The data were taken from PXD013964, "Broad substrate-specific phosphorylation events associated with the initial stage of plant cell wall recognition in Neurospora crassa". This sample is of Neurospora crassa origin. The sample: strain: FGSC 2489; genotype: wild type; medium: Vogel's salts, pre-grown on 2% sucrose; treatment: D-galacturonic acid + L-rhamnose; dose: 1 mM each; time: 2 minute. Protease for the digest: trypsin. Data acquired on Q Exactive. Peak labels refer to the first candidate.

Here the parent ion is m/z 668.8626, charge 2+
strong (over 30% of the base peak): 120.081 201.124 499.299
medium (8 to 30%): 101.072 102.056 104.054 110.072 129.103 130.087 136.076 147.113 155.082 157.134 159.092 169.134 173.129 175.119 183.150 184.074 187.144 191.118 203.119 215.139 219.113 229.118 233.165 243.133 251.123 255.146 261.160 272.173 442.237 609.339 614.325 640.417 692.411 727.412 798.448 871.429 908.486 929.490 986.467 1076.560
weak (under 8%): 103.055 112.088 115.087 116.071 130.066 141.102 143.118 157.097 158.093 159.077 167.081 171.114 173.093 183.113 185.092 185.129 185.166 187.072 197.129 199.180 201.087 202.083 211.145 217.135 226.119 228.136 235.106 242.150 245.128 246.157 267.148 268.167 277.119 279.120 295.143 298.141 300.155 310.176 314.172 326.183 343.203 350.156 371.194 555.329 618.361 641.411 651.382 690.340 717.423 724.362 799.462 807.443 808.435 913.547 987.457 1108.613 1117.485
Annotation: 104.054 [imm(M)]; 112.088 [imm(R-NH3)]; 120.081 [imm(F)]; 158.093 [y1-NH3]; 175.119 [y1]; 228.136 [internal-GVA]; 233.165 [a2]; 255.146 [y2-NH3]; 261.160 [b2]; 268.167 [internal-VAP]; 272.173 [y2]; 300.155 [internal-AID]; 326.183 [y3-NH3]; 350.156 [internal-FMA]; 499.299 [y5]; 614.325 [y6]; 727.412 [y7]; 798.448 [y8]; 929.490 [y9]; 1076.560 [y10]
What it could be:
1. LFFMAIDGVAPR (90%)
Modifications: none
Formula: C63H97N15O15S
Calculated mass: 1335.7009 Da
Precursor error: +7.3 ppm
Bonds covered: 8 of 11
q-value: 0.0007
Protein match: 5'-3' exoribonuclease 1 (NCU06678, Q7S7J5)
Organism: Neurospora crassa